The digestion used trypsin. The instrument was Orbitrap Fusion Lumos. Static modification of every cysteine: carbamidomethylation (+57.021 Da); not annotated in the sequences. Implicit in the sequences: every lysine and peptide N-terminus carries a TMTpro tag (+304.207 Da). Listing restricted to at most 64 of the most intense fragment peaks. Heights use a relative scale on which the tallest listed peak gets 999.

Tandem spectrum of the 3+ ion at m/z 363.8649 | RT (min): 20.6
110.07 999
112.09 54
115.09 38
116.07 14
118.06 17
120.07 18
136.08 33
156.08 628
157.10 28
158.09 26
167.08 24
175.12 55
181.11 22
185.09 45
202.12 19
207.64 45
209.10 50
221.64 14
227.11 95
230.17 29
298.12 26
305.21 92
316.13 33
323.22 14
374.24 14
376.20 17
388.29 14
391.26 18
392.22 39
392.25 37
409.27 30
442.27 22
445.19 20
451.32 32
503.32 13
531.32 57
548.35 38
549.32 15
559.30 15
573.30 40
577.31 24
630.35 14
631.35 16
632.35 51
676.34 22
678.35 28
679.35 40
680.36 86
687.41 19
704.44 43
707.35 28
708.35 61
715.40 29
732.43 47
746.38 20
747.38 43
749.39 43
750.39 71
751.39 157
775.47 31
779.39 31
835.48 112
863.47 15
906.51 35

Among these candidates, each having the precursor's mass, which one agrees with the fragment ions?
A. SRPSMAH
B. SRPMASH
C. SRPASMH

A (SRPSMAH). Matches among the b and y ions: 7 for A, 4 for B and 4 for C.

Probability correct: 99%
Annotated peaks: 110.07 -> imm. H, 112.09 -> imm. R-NH3, 156.08 -> y1, 157.10 -> int. PS-CO, 167.08 -> int. PS-H2O, 185.09 -> int. PS, 209.10 -> y2-H2O, 227.11 -> y2, 298.12 -> int. PSM-H2O, 305.21 -> whole tag, 316.13 -> int. PSM, 392.25 -> b1, 445.19 -> y4, 531.32 -> b2-NH3, 548.35 -> b2, 704.44 -> a4, 715.40 -> b4-NH3, 732.43 -> b4, 835.48 -> a5, 863.47 -> b5